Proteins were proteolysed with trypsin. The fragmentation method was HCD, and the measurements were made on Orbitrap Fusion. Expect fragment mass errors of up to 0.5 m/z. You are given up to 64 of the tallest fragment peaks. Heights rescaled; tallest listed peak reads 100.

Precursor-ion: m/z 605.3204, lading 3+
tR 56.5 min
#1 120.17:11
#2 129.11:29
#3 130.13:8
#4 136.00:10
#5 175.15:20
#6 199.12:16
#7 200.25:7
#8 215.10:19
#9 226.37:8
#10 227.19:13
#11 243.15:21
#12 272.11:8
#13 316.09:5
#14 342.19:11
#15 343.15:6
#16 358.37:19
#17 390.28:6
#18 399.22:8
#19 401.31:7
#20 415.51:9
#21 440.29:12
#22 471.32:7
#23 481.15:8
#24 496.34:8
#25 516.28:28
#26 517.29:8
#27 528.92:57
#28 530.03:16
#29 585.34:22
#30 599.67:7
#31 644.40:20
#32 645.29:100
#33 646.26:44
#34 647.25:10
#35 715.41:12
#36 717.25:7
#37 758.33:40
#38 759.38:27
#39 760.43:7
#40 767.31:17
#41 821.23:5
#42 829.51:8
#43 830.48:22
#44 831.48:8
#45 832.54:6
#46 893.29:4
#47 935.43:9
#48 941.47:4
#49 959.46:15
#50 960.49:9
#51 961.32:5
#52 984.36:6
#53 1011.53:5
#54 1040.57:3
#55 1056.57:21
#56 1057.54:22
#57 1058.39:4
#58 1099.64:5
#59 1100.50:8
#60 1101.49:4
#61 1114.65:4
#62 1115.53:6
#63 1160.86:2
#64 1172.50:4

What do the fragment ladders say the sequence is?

The neutral mass is 1812.939 Da for the 3+ precursor at m/z 605.3204.

y fragments, read from the C-terminus, starting with one water and one proton (19.018):
y1 175.15: +156.13 = R
y3 401.31: +226.16 = a gap that fits E + P, or L/I + L/I (order open)
y4 516.28: +114.97 = D
y5 644.40: +128.12 = K/Q
y6 715.41: +71.01 = A
y7 830.48: +115.07 = D
y8 959.46: +128.98 = E
y9 1056.57: +97.11 = P
Last y ion to whole peptide (MH+): 757.38 = a gap (residues unknown)

b-ion series, N-terminus onward, starting at 1.007 (a proton):
b 399.22: +398.21 = a gap (residues unknown)
b 645.29: +246.07 = a gap that fits D + M, or F + V, or M(+15.99) + V (order open)
b 758.33: +113.04 = L/I
b 984.36: +226.03 = a gap that fits E + P, or L/I + L/I (order open)

These steps get as far as [398.21][246.07]LPEDA(K/Q)D[226.16]R, leaving the gaps open. Leu and Ile weigh the same, so both are written L.

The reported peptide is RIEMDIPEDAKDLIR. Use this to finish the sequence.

RIE weighs 398.228, for the gap of 398.21.
MD weighs 246.067, for the gap of 246.07.
LI weighs 226.168, for the gap of 226.16.
Calculated mass 1812.940 Da; observed 1812.939 Da.

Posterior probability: 99%
Annotation: 129.11 [a1], 175.15 [y1], 358.37 [y6(2+)], 399.22 [b3], 401.31 [y3], 471.32 [y8-H2O(2+)], 516.28 [y4], 517.29 [y4 M+1], 528.92 [y9(2+)], 585.34 [y10(2+)], 644.40 [y5], 645.29 [b5], 646.26 [b5 M+1], 715.41 [y6], 758.33 [b6], 829.51 [y14(2+)], 830.48 [y7], 831.48 [y7 M+1], 941.47 [y8-H2O], 959.46 [y8], 960.49 [y8 M+1], 984.36 [b8], 1056.57 [y9]